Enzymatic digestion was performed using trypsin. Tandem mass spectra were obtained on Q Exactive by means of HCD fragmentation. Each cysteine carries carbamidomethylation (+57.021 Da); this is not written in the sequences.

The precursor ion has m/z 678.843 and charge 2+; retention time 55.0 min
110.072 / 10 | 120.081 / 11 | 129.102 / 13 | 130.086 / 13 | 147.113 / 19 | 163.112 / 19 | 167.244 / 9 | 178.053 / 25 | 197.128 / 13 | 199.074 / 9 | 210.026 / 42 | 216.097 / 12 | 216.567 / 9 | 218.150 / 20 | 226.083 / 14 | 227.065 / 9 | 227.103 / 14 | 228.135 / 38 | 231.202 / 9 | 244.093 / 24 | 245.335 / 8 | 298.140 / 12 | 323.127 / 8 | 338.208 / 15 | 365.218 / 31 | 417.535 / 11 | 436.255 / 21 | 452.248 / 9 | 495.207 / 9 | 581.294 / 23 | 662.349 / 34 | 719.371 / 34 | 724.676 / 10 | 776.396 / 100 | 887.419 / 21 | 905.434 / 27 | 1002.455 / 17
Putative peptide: (pyro)-QILNEGGPEAFAK
Confidence: high, 99%
Modified residues: cyclisation to pyroglutamate on the N-terminus | Cleavages seen: 9 of 12 | Precursor neutral mass: 1355.671 Da
Fragment matches: 120.081 (imm. F), 129.102 (y1-H2O), 130.086 (y1-NH3), 147.113 (y1), 197.128 (a2), 216.097 (internal NE-CO), 218.150 (y2), 226.083 (internal NE-H2O), 227.103 (internal PE), 228.135 (internal LN), 244.093 (internal NE), 298.140 (internal PEA), 338.208 (b3), 365.218 (y3), 436.255 (y4), 452.248 (b4), 581.294 (b5), 662.349 (y6), 719.371 (y7), 776.396 (y8), 887.419 (y9-H2O), 905.434 (y9), 1002.455 (y10-NH3)